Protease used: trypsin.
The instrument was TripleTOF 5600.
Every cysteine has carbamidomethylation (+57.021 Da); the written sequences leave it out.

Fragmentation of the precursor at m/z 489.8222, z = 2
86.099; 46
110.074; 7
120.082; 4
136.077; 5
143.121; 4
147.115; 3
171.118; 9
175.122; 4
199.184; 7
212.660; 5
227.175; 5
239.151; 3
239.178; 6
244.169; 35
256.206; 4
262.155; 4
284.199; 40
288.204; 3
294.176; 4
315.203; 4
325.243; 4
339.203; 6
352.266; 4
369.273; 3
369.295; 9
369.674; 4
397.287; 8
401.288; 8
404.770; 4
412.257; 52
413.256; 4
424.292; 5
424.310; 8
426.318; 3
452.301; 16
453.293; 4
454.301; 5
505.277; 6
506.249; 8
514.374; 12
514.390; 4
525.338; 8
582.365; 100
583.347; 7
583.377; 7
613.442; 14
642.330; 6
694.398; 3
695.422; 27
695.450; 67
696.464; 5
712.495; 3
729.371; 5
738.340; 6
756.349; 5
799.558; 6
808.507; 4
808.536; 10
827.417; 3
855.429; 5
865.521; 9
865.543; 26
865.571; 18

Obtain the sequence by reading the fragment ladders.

The precursor appears at m/z 489.8222 with charge 2+; its neutral mass is 977.630 Da.

y series, reading in from the C-terminus, initial value water plus a proton (19.018):
y1 147.115: +128.097 = K
y2 244.169: +97.054 = P
y3 315.203: +71.034 = A
y4 412.257: +97.054 = P
y5 525.338: +113.081 = L/I
y6 582.365: +57.027 = G
y7 695.450: +113.085 = L/I
y8 808.536: +113.086 = L/I
y9 865.543: +57.007 = G
Subtract the last y ion from the whole peptide (MH+): 113.09 = L/I

Beginning at a proton (1.007), read the b ions from the N-terminus:
b 284.199: +283.192 = residues left unassigned
b 397.287: +113.088 = L/I
b 454.301: +57.014 = G

So the match is LGLLGLPAPK, and its mass works out to 977.627 Da. The masses do not tell L from I, so that choice is not read from the ladders.

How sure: firm, 99%
Peak identities:
| m/z | ion |
|---|---|
| 147.115 | y1 +K |
| 244.169 | y2 +P |
| 315.203 | y3 +A |
| 412.257 | y4 +P |
| 525.338 | y5 +L |
| 582.365 | y6 +G |
| 695.450 | y7 +L |
| 808.536 | y8 +L |
| 404.770 | y8++ |
| 865.543 | y9 +G |
| 284.199 | b3 +LGL |
| 397.287 | b4 +L |
| 454.301 | b5 +G |
| 143.121 | a2 |
| 256.206 | a3 |
| 199.184 | internal LL-CO |
| 227.175 | internal LL |
| 339.203 | internal GLPA |
| 86.099 | Imm-L/I |